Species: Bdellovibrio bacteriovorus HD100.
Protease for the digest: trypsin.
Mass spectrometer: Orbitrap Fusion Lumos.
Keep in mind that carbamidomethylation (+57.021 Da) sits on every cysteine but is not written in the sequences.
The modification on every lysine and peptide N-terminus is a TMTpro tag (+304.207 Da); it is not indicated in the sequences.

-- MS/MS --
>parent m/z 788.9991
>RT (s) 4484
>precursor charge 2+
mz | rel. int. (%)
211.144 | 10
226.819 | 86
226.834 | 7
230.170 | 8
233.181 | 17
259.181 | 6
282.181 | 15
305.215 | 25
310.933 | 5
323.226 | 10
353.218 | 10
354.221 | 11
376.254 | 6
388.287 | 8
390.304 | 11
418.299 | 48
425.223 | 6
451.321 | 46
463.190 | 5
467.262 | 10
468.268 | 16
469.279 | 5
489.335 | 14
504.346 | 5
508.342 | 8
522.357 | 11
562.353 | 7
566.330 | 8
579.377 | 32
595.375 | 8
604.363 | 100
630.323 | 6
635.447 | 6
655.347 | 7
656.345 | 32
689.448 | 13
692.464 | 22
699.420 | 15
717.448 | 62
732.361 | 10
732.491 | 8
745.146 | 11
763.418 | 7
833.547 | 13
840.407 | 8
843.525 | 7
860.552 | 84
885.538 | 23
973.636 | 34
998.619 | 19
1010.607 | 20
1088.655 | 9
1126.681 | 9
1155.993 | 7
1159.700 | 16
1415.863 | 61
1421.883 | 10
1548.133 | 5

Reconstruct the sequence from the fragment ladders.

Precursor m/z = 788.9991, charge = 2+, neutral mass = 1575.984 Da.

Starting from water plus a proton (19.018), the y series reads from the C-terminus:
y1 451.321: +432.303 = K(+304.21)
y2 579.377: +128.056 = Q
y3 692.464: +113.087 = L/I
y5 860.552: +168.088 = a gap that could be A + P
y6 973.636: +113.084 = L/I
y7 1088.655: +115.019 = D
y8 1159.700: +71.045 = A
Last y ion to MH+: 417.29 = L/I with the terminal +304.21

Here is the b series, read from the N-terminus and starting from a proton (1.007):
b1 418.299: +417.292 = L/I with the terminal +304.21
b2 489.335: +71.036 = A
b3 604.363: +115.028 = D
b4 717.448: +113.085 = L/I
b6 885.538: +168.090 = a gap that could be A + P
b7 998.619: +113.081 = L/I
b8 1126.681: +128.062 = Q
Delta (MH+ - H2O - last b): 432.30 = K(+304.21)

These singly charged ions give only part of the sequence: LADL[168.090 Da]LQK. Any L could be I.

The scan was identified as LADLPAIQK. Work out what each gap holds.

Gap 168.090 -> PA (168.090)
Total: 1575.985 Da calculated, 1575.984 Da from the precursor.

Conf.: 0.99
Ion assignments: 451.321 y1 | 579.377 y2 | 692.464 y3 | 860.552 y5 | 973.636 y6 | 1088.655 y7 | 1159.700 y8 | 418.299 b1 | 489.335 b2 | 604.363 b3 | 717.448 b4 | 885.538 b6 | 998.619 b7 | 1126.681 b8 | 562.353 y2-NH3 | 843.525 y5-NH3 | 390.304 a1 | 689.448 a4 | 211.144 int(LP) | 282.181 int(LPA) | 305.215 cleaved tag